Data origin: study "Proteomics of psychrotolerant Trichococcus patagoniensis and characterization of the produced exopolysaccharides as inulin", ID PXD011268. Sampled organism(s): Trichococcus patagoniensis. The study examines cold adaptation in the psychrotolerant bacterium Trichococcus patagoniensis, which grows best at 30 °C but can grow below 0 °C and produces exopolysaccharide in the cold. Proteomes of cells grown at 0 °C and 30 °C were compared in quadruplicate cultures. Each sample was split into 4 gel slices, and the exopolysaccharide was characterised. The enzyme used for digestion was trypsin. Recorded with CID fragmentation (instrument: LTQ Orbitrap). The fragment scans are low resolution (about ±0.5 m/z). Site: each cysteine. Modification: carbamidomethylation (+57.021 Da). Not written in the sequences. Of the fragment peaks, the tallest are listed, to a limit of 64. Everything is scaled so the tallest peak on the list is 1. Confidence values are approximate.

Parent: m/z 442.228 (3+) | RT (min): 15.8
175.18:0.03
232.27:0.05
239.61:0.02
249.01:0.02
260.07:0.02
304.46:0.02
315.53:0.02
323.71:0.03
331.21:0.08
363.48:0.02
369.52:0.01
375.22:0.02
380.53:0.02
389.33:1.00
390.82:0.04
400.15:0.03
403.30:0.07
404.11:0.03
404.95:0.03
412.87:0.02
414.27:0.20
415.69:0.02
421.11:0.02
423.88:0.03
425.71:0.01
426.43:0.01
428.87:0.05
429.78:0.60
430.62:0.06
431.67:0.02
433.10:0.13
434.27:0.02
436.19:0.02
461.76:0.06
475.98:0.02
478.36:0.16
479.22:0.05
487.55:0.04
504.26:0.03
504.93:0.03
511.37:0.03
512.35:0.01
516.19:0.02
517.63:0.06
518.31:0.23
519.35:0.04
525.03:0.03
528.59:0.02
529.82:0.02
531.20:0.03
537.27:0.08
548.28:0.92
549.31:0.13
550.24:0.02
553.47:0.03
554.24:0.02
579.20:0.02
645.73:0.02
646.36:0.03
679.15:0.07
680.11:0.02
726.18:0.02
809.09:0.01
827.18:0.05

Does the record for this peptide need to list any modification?
No, none to report.

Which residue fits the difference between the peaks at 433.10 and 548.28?
Observed difference: 115.18. Matching residue: aspartate (D). Residue mass: 115.03.

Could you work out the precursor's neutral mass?
That works out to 1323.662 Da: (m/z − 1.00728) × 3.

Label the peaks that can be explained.
175.18: y1+ +R, 403.30: y3+ +VE, 518.31: y4+ +D, 646.36: y5+ +K, 323.71: y5++, 389.33: y6++ +M, 433.10: b3+ +YLR, 548.28: b4+ +D, 461.76: b7++ +MKD, 511.37: b8++ +V, 331.21: b5-H2O++, 434.27: b3+ 13C, 519.35: y4+ 13C, 549.31: b4+ 13C

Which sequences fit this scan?
YLRDMKDVER (99%)

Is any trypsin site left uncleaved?
Count: 2. Location: after R3 and K6.

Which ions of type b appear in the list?
b3, b4, b7 and b8.

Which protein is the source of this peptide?
Aldehyde-alcohol dehydrogenase (C8U37_1337, A0A2T5I843), residues 479 to 488.